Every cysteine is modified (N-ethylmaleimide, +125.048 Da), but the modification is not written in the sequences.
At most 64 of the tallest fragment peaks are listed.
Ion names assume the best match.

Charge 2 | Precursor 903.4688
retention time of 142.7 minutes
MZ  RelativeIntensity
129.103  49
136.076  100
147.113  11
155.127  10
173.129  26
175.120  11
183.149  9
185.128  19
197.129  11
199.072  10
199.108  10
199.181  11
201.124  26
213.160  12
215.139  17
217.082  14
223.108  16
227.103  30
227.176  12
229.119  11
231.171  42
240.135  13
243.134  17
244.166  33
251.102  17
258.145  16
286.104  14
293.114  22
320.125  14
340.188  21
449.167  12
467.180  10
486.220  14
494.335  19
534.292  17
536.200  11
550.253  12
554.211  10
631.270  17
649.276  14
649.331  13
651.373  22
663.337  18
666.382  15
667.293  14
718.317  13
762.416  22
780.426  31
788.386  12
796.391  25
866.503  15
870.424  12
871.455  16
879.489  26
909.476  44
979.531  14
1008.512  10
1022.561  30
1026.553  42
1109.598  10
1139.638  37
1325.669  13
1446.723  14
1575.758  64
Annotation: {"Imm-Y": 136.076, "internal-SI-CO": 173.129, "internal-SE-H2O": 199.072, "internal-IL-CO": 199.181, "internal-SI": 201.124, "y2-H2O": 213.160, "internal-EI-CO": 215.139, "internal-SE": 217.082, "a2": 223.108, "internal-IL": 227.176, "internal-VE": 229.119, "y2": 231.171, "internal-EK-H2O": 240.135, "internal-EI": 243.134, "b2": 251.102, "internal-EK": 258.145, "internal-YE": 293.114, "b3-H2O": 320.125, "b4-H2O": 449.167, "b4": 467.180, "internal-KYEI": 534.292, "b5-H2O": 536.200, "internal-EKYE": 550.253, "b5": 554.211, "y5": 651.373, "b6": 667.293, "y6": 780.426, "b13(2+)": 788.386, "y7": 879.489, "b9-H2O": 1008.512, "y8": 1026.553, "y9": 1139.638, "b12": 1446.723, "b13": 1575.758}
Potential peptides:
  YSSESILFVEKYEIV	very strong, 99%
Modifications: none; Mass error: +5.3 ppm; Share of listed intensity explained: 57%; Backbone bonds with an ion: 10 of 14; Residues whose order the peaks leave open: Y1-S2, S3-E4, K11-Y12, I14-V15

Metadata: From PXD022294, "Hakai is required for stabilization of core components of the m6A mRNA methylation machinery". The sample was prepared from Drosophila melanogaster. The digestion used trypsin. Instrument: Q Exactive Plus; fragmentation: HCD.